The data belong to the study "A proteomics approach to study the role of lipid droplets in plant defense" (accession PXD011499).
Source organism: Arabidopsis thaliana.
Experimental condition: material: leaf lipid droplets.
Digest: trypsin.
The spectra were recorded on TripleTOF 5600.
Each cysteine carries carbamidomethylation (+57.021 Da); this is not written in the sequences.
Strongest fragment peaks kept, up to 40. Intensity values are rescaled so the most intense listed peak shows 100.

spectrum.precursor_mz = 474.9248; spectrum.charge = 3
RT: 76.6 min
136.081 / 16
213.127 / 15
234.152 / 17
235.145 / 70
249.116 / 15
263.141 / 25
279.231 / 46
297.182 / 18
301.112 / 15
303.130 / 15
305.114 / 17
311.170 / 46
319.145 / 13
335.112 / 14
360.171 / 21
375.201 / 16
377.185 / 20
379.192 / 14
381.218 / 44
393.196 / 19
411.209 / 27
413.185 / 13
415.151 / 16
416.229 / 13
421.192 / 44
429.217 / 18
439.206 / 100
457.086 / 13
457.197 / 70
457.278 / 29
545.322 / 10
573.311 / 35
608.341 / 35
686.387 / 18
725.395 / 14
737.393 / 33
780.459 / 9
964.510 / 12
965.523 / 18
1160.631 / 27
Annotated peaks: {"y3 +FSK": 381.218, "y5 +NI": 608.341, "y6 +E": 737.393, "y8 +NL": 964.510, "y10 +PV": 1160.631, "b2 +YV": 263.141, "b5 +PVN": 573.311, "b6 +L": 686.387, "a2": 235.145}
Best match: YVPVNLENIFSK (almost certain, 99%)
Mods: none
Theoretical neutral mass: 1421.7555 Da
Intensity explained: 29%
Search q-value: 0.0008